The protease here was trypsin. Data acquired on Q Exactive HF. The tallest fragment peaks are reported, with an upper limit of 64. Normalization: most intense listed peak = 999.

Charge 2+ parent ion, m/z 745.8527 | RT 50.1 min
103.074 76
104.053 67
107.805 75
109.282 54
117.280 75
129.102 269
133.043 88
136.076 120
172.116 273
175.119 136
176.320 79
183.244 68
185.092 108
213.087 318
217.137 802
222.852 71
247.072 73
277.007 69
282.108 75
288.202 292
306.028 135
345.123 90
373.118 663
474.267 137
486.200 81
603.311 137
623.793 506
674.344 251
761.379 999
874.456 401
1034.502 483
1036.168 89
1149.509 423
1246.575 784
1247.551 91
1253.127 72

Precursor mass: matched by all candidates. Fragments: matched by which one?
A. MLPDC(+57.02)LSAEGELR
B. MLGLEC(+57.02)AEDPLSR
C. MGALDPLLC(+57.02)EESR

(A)

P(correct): 0.99
Peak identities:
- 175.119: y1
- 288.202: y2
- 474.267: y4
- 603.311: y5
- 674.344: y6
- 761.379: y7
- 874.456: y8
- 1034.502: y9
- 1149.509: y10
- 1246.575: y11
- 623.793: y11++
- 217.137: a2
- 185.092: int. PD-CO
- 213.087: int. PD
- 373.118: int. PDC(+57.02)
- 486.200: int. LPDC(+57.02)
- 104.053: immonium M
- 133.043: immonium C(cam)